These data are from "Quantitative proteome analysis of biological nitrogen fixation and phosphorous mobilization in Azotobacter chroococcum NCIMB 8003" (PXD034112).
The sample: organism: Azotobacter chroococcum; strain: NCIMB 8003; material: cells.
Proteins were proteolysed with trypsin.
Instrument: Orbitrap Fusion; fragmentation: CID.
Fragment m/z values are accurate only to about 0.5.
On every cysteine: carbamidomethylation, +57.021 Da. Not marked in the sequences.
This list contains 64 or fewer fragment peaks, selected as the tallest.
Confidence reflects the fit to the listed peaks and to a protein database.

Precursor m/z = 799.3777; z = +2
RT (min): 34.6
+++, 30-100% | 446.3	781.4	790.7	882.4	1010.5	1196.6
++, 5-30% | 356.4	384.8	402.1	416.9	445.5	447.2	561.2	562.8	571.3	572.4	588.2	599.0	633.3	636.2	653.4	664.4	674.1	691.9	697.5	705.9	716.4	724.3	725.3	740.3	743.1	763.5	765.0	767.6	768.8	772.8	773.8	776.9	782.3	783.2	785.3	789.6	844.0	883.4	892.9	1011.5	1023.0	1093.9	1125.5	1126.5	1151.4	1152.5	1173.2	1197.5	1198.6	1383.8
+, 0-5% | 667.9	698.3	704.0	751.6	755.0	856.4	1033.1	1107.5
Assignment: NTWADKSAYDEAAR [confident]
Elemental formula: C68H100N20O25
Calculated mass: 1596.7168 Da
Mass error: +15.0 ppm
Matched intensity: 59%
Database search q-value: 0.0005
Identified fragments:
mz,ion
402.1,b3
446.3,y4
447.2,y4 iso1
561.2,y5
571.3,b5-NH3
588.2,b5
599.0,y11++
691.9,y12++
716.4,b6
724.3,y6
725.3,y6 iso1
785.3,b7-H2O
790.7,precursor-H2O++
856.4,b8-H2O
882.4,y8
883.4,y8 iso1
1010.5,y9
1011.5,y9 iso1
1107.5,y10-H2O
1125.5,y10
1152.5,b10
1196.6,y11
1197.5,y11 iso1